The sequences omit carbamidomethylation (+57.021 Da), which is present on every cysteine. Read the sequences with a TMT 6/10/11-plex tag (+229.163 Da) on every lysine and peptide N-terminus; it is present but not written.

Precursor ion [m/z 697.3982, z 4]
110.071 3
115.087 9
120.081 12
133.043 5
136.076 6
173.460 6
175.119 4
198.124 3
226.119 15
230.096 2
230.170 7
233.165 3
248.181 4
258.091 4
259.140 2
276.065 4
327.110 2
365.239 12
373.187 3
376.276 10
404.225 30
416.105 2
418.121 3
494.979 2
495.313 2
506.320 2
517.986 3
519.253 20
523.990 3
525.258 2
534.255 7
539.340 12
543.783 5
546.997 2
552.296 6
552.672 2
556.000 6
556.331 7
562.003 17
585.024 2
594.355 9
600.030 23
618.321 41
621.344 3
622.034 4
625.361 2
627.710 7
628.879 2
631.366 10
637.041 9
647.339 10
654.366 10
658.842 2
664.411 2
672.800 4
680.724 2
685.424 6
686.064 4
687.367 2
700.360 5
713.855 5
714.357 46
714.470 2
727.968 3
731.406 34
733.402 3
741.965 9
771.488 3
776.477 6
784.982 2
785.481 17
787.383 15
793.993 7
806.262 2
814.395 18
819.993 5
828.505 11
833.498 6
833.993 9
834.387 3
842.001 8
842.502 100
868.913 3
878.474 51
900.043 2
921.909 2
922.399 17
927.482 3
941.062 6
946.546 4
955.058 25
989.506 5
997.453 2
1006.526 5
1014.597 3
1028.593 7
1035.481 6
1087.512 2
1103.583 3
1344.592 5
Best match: WKRPTELLSNPQFIVDGATR 99%
Theoretical neutral mass: 2785.5645 Da; Precursor mass error: -0.3 ppm; Bond coverage: 12 of 19; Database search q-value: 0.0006; Protein: Calpain-1 catalytic subunit (CAPN1, P07384); Measured neutral mass: 2785.564 Da; Order not fixed by the main ion series: W1-E6, G17-T19
Marked peaks:
y1	175.119
y4	404.225
y5	519.253
y6	618.321
y7	731.406
y8	878.474
y9	1006.526
y10	1103.583
y10(2+)	552.296
b6(2+)	628.879
b7(2+)	685.424
b8(2+)	741.965
b8(3+)	494.979
b9(2+)	785.481
b9(3+)	523.990
b10(2+)	842.502
b10(3+)	562.003
b11(3+)	594.355
b12(2+)	955.058
b12(3+)	637.041
b13(2+)	1028.593
b13(3+)	686.064
y2-17	259.140
y9-17	989.506
y10-17(2+)	543.783
b9-18(2+)	776.477
b10-18(2+)	833.498
b10-17(2+)	833.993
b12-17(2+)	946.546
internal-PQ-28	198.124
internal-PQ	226.119
internal-PQF	373.187
Imm-F	120.081
intact tag	230.170
b8(3+) 13C	495.313

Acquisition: Sample origin: Homo sapiens. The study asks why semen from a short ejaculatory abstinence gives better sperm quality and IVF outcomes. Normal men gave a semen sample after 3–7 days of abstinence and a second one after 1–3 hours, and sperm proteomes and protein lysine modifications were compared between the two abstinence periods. Experimental condition: material: sperm from semen; clinical group: normal. Digestion of the proteins employed trypsin. The spectra come from Orbitrap Fusion, and fragmentation was by HCD.